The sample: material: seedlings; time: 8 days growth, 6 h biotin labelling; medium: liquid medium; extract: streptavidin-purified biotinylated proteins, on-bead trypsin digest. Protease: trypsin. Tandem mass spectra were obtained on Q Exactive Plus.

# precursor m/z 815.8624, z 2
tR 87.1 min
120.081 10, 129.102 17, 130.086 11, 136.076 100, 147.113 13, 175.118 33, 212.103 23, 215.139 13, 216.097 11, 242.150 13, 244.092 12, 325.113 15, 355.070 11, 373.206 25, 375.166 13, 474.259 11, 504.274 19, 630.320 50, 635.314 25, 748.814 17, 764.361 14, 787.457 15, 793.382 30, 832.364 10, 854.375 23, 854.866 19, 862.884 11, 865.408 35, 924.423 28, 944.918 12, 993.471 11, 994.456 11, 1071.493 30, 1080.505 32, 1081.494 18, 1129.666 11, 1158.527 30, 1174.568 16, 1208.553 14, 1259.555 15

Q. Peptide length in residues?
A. It contains 15 residues.

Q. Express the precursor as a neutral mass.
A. From (m/z − 1.00728) × 2 we get 1629.710 Da.

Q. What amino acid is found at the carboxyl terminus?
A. R (arginine).

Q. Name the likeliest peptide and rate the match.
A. GGEQTSFMYPSGVDR [99%]

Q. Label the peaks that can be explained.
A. 136.08 = imm. Y, 630.32 = y6, 175.12 = y1, 1071.49 = y9, 793.38 = y7, 1158.53 = y10, 924.42 = y8, 244.09 = b3, 216.10 = a3, 120.08 = imm. F